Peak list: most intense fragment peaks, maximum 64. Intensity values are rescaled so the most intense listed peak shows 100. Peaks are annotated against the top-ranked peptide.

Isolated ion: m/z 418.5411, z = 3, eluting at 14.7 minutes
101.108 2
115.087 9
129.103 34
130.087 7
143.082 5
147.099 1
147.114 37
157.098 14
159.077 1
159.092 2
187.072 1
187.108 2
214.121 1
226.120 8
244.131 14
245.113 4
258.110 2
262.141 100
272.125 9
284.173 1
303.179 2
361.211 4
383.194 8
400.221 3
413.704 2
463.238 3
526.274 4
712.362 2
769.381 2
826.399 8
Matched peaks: y1 +K (147.114), y2 +H (284.173), y5 +GNA (526.274), y6 +W (712.362), y7 +G (769.381), y8 +G (826.399), y8²⁺ (413.704), y9²⁺ +V (463.238), b2 +AA (143.082), b3 +A (214.121), y1-H2O (129.103), y1-NH3 (130.087), a2 (115.087), internal AAD (258.110), internal DVG (272.125), imm. K (101.108), imm. W (159.092)
Peptide call: AAADVGGWGNAHK 0.99
Modified residues: none
Calculated monoisotopic mass: 1252.5949 Da
Backbone bonds with an ion: 9 of 12
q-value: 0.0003
Order taken from the database: G9-A11

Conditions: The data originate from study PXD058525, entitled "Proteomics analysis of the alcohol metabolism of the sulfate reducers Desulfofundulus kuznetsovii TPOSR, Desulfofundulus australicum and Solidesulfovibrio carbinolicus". Experimental condition: material: cells; genotype: wild type; treatment: electron donor: methanol; dose: 20 mM; medium: sulfate basal medium with cobalt and vitamin B12; time: mid-exponential phase. Protein cleavage by trypsin. How were the spectra acquired? On Orbitrap Exploris 480, using HCD.